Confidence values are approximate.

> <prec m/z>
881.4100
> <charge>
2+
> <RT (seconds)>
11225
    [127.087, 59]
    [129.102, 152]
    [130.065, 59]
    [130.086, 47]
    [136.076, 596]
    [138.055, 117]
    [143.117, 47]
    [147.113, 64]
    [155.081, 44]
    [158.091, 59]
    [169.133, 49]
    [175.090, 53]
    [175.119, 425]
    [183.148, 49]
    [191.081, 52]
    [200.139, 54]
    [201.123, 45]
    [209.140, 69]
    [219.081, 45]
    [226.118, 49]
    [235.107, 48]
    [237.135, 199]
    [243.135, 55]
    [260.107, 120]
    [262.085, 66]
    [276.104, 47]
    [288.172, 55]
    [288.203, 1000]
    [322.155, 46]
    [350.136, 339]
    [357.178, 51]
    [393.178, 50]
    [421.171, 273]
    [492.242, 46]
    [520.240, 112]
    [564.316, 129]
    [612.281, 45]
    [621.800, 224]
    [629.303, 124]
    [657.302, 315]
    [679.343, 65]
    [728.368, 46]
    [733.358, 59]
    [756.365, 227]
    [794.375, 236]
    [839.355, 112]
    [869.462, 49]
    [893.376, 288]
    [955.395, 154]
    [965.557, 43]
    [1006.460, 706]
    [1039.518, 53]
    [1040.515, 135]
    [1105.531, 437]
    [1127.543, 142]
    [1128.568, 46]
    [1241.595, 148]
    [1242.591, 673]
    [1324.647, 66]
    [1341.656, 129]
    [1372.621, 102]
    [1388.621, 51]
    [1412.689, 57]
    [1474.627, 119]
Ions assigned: 175.119 is y1 +R; 288.203 is y2 +I; 733.358 is y6; 893.376 is y7 +C[Carbamidomethyl]; 1006.460 is y8 +L; 1105.531 is y9 +V; 1242.591 is y10 +H; 621.800 is y10^2; 1341.656 is y11 +V; 1412.689 is y12 +A; 350.136 is b3 +GEY; 421.171 is b4 +A; 520.240 is b5 +V; 657.302 is b6 +H; 756.365 is b7 +V; 869.462 is b8 +L; 1474.627 is b13; 158.091 is y1-NH3; 1324.647 is y11-NH3; 393.178 is a4; 492.242 is a5; 629.303 is a6; 728.368 is a7; 209.140 is internal VH-CO; 235.107 is internal YA; 237.135 is internal VH; 136.076 is Imm-Y
Best hit: GEYAVHVLC[Carbamidomethyl]NSEDIR (prob. 99%)
PTMs: carbamidomethylation on C9 | Formula: C74H116N22O26S | Monoisotopic mass: 1760.8152 Da | Precursor mass error: -5.5 ppm | Taxon: Homo sapiens | Observed mass: 1760.805 Da | Stretches of unproven order: G1-Y3, N10-D13

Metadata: Sample organism: Homo sapiens. Fragmentation used: HCD.